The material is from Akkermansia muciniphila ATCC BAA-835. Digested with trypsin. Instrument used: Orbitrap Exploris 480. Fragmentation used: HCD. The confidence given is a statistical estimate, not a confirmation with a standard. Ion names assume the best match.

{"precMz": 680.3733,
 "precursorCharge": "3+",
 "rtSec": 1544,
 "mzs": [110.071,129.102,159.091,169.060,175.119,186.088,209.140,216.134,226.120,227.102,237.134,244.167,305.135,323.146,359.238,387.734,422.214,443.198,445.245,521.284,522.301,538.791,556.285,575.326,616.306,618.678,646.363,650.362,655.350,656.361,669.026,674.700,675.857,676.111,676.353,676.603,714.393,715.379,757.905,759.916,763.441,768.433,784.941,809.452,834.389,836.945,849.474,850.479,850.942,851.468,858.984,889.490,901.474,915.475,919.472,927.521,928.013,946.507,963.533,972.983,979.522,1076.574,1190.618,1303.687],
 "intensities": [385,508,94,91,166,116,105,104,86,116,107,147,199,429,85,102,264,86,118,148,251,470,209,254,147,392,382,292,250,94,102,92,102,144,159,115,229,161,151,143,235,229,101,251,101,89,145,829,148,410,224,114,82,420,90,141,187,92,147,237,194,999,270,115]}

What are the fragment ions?
ion	m/z
y(1)	175.119
y(3)	359.238
y(4)	522.301
y(5)	650.362
y(6)	763.441
y(7)	850.479
y(8)	979.522
y(9)	1076.574
y(9)^2+	538.791
y(10)	1190.618
y(11)	1303.687
y(13)^2+	759.916
y(14)^2+	809.452
y(15)^2+	858.984
y(16)^2+	927.521
y(16)^3+	618.678
b(2)	186.088
b(3)	323.146
b(4)	422.214
b(5)	521.284
b(9)	963.533
b(2)-NH3	169.060
b(3)-H2O	305.135
b(9)-NH3	946.507
precursor-NH3^3+	674.700
int HV-CO	209.140
int SK	216.134
int PE	227.102
int HV	237.134
imm(H)	110.071

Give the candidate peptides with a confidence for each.
GQHVVSKLNPESLQYLAR (prob. 99%)
Likely co-fragmented peptide: RGDNLVIIADGKNKILYTTDGSEPK, 4+, precursor 680.12. Ions: y(2) 244.167, b(4) 443.198, b(5) 556.285, b(6) 655.350, b(7) 768.433, y(8) 834.389